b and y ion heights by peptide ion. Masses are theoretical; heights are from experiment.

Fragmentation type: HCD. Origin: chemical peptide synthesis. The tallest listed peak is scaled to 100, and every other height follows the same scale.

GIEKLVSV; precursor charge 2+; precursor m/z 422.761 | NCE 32
```text
1. 118.086  70 (y(1))
2. 171.113  41 (b(2))
3. 205.118  100 (y(2))
4. 300.155  10 (b(3))
5. 304.187  4 (y(3))
6. 394.250  1 (y(7)(2+))
7. 417.271  4 (y(4))
8. 428.250  9 (b(4))
9. 541.334  48 (b(5))
10. 545.366  19 (y(5))
11. 640.403  28 (b(6))
12. 674.408  49 (y(6))
13. 727.435  13 (b(7))
```

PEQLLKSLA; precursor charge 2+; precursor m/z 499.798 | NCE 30
```text
1. 203.139  22 (y(2))
2. 227.103  100 (b(2))
3. 290.171  8 (y(3))
4. 355.161  79 (b(3))
5. 398.732  28 (b(7)(2+))
6. 418.266  47 (y(4))
7. 455.274  27 (b(8)(2+))
8. 468.245  47 (b(4))
9. 531.350  35 (y(5))
10. 581.329  41 (b(5))
11. 644.434  26 (y(6))
12. 709.424  12 (b(6))
13. 772.493  35 (y(7))
14. 796.456  17 (b(7))
15. 901.535  25 (y(8))
16. 909.540  2 (b(8))
```

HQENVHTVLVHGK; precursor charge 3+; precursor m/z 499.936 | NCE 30
```text
1. 147.113  18 (y(1))
2. 204.134  74 (y(2))
3. 266.125  31 (b(2))
4. 341.193  56 (y(3))
5. 373.172  67 (b(6)(2+))
6. 377.235  3 (y(7)(2+))
7. 395.167  5 (b(3))
8. 423.696  54 (b(7)(2+))
9. 440.262  21 (y(4))
10. 445.764  23 (y(8)(2+))
11. 473.230  38 (b(8)(2+))
12. 509.210  31 (b(4))
13. 529.773  62 (b(9)(2+))
14. 552.320  5 (y(10)(2+))
15. 553.346  33 (y(5))
16. 579.307  23 (b(10)(2+))
17. 608.279  100 (b(5))
18. 616.841  21 (y(11)(2+))
19. 647.836  10 (b(11)(2+))
20. 652.414  44 (y(6))
21. 676.347  13 (b(12)(2+))
22. 680.870  21 (y(12)(2+))
23. 745.338  8 (b(6))
24. 753.462  77 (y(7))
25. 890.521  13 (y(8))
26. 945.454  5 (b(8))
27. 1058.538  5 (b(9))
28. 1157.606  15 (b(10))
```

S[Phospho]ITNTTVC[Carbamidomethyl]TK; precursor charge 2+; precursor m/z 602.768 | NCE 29
```text
1. 147.113  27 (y(1))
2. 248.160  40 (y(2))
3. 281.090  18 (b(2))
4. 382.137  11 (b(3))
5. 408.191  71 (y(3))
6. 462.726  3 (y(8)(2+))
7. 507.260  36 (y(4))
8. 597.228  3 (b(5))
9. 608.307  82 (y(5))
10. 709.355  84 (y(6))
11. 823.398  66 (y(7))
12. 924.445  100 (y(8))
```

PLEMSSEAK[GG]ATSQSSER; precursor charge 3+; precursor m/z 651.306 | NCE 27
```text
1. 175.119  9 (y(1))
2. 211.144  31 (b(2))
3. 340.187  35 (b(3))
4. 391.194  5 (y(3))
5. 471.227  17 (b(4))
6. 478.226  26 (y(4))
7. 544.258  11 (b(9)(2+))
8. 554.273  17 (y(9)(2+))
9. 558.259  16 (b(5))
10. 579.777  6 (b(10)(2+))
11. 589.792  12 (y(10)(2+))
12. 606.284  29 (y(5))
13. 630.300  13 (b(11)(2+))
14. 645.291  53 (b(6))
15. 693.316  68 (y(6))
16. 697.829  7 (y(12)(2+))
17. 741.345  21 (y(13)(2+))
18. 774.334  22 (b(7))
19. 794.364  100 (y(7))
20. 806.865  22 (y(14)(2+))
21. 845.371  23 (b(8))
22. 865.401  96 (y(8))
23. 871.386  43 (y(15)(2+))
24. 927.929  24 (y(16)(2+))
25. 1107.539  12 (y(9))
26. 1178.576  10 (y(10))
```

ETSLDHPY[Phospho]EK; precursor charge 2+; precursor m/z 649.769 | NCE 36
```text
1. 147.113  17 (y(1))
2. 231.098  3 (b(2))
3. 377.152  3 (y(5)(2+))
4. 519.185  13 (y(3))
5. 534.724  11 (y(8)(2+))
6. 585.247  9 (y(9)(2+))
7. 616.238  100 (y(4))
8. 753.297  21 (y(5))
9. 868.324  13 (y(6))
10. 981.408  3 (y(7))
11. 1068.440  12 (y(8))
```

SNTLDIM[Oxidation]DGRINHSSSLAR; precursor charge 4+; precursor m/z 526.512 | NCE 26
```text
1. 175.119  2 (y(1))
2. 202.082  35 (b(2))
3. 303.130  12 (b(3))
4. 399.886  9 (y(11)(3+))
5. 446.272  5 (y(4))
6. 487.241  9 (y(13)(3+))
7. 524.935  30 (y(14)(3+))
8. 533.304  17 (y(5))
9. 563.278  100 (y(15)(3+))
10. 599.326  8 (y(11)(2+))
11. 600.972  70 (y(16)(3+))
12. 620.336  12 (y(6))
13. 634.655  82 (y(17)(3+))
14. 656.839  9 (y(12)(2+))
15. 672.669  3 (y(18)(3+))
16. 730.357  20 (y(13)(2+))
17. 786.899  6 (y(14)(2+))
18. 791.360  3 (b(7))
19. 844.413  24 (y(15)(2+))
```

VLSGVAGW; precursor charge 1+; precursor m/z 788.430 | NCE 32
```text
1. 205.097  43 (y(1))
2. 213.160  53 (b(2))
3. 262.119  51 (y(2))
4. 300.192  13 (b(3))
5. 333.156  40 (y(3))
6. 357.213  100 (b(4))
7. 432.224  10 (y(4))
8. 456.282  38 (b(5))
9. 489.246  7 (y(5))
10. 527.319  14 (b(6))
11. 576.278  11 (y(6))
12. 584.340  11 (b(7))
```

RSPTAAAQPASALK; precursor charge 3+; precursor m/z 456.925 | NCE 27
```text
1. 147.113  3 (y(1))
2. 257.143  3 (b(5)(2+))
3. 260.197  2 (y(2))
4. 292.661  22 (b(6)(2+))
5. 293.682  20 (y(6)(2+))
6. 328.180  14 (b(7)(2+))
7. 331.234  2 (y(3))
8. 418.266  6 (y(4))
9. 442.241  5 (b(4))
10. 489.303  5 (y(5))
11. 513.278  40 (b(5))
12. 584.315  69 (b(6))
13. 586.356  100 (y(6))
14. 655.352  26 (b(7))
15. 714.414  5 (y(7))
16. 783.411  9 (b(8))
17. 785.452  5 (y(8))
18. 856.489  1 (y(9))
```